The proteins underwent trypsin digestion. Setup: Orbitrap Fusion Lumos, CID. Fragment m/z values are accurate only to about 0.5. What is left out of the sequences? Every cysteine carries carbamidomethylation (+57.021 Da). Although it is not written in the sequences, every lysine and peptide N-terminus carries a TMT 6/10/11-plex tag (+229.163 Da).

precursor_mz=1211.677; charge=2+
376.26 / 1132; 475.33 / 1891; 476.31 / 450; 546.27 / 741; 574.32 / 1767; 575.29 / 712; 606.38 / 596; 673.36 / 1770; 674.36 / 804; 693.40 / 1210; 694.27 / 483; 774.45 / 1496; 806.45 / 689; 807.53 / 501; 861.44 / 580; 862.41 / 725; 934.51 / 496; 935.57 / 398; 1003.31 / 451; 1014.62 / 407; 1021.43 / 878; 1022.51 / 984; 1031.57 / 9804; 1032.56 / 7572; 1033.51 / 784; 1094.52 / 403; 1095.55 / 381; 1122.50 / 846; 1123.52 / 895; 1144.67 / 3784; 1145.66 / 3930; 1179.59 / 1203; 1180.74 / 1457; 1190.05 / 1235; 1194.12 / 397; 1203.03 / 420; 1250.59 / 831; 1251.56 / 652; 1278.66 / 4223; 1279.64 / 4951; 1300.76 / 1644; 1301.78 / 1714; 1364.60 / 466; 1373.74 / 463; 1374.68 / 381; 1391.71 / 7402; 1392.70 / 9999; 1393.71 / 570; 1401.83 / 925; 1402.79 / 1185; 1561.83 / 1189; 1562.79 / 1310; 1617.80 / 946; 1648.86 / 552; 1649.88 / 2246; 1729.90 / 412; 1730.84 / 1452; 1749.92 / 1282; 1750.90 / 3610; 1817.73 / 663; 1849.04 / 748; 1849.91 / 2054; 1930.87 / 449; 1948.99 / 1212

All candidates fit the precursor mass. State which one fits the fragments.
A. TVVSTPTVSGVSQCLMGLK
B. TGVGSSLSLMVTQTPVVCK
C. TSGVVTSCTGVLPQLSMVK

The answer is C, TSGVVTSCTGVLPQLSMVK. Matched ions (b and y): 3 for A, 3 for B and 25 for C.

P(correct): 0.99
Annotated peaks: y1 (376.26), y2 or b3 (475.33), a4 (546.27), b4 (574.32), b4 M+1 (575.29), y3 (606.38), b5 (673.36), b5 M+1 (674.36), y4 (693.40), y4 M+1 (694.27), b6 (774.45), y5 (806.45), b7 (861.44), y6 (934.51), y7-NH3 (1014.62), b8 (1021.43), y7 (1031.57), y7 M+1 (1032.56), a9 (1094.52), b9 (1122.50), y8 (1144.67), b10 (1179.59), a11 (1250.59), b11 (1278.66), y10 (1300.76), b12-H2O (1373.74), b12-H2O M+1 (1374.68), b12 (1391.71), y11 (1401.83), y12 (1561.83), y12 M+1 (1562.79), y13 (1648.86), b15 (1729.90), y14 (1749.92), y15 (1849.04), b17-NH3 (1930.87)